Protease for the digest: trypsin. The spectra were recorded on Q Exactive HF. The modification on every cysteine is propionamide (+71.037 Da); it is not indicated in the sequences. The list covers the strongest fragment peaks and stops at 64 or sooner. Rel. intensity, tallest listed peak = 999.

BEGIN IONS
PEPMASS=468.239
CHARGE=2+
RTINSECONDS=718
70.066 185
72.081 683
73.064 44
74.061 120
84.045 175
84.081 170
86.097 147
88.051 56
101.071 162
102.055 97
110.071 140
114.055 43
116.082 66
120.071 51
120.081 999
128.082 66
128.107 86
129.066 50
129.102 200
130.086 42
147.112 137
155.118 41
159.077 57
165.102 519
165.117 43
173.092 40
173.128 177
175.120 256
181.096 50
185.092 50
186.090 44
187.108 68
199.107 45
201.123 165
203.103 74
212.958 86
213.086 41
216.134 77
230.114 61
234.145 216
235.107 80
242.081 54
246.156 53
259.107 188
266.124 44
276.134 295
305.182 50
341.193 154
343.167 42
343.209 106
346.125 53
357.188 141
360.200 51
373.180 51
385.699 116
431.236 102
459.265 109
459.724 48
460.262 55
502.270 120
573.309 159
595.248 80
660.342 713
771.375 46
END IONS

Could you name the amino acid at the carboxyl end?
Arginine, i.e. R.

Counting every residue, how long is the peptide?
Number of residues: 9.

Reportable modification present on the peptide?
No, none.

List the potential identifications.
* FQSAAANAR (high)

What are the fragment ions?
120.081  immonium F
660.342  y7
276.134  b2
175.120  y1
259.107  b2-NH3
84.045  immonium Q-NH3
101.071  immonium Q
573.309  y6
502.270  y5
385.699  y8-H2O^2
431.236  y4
230.114  internal SAA
246.156  y2
360.200  y3
459.724  prec-NH3^2
771.375  y8-NH3

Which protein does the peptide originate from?
ARVCF delta catenin family member (ARVCF, A0A3Q1LPQ8), residues 859 to 867.

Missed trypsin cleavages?
None.

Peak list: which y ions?
y1, y2, y3, y4, y5, y6 and y7.

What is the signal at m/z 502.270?
What appears at m/z 502.270 is y5, namely the last 5 residues (AANAR), charge 1+.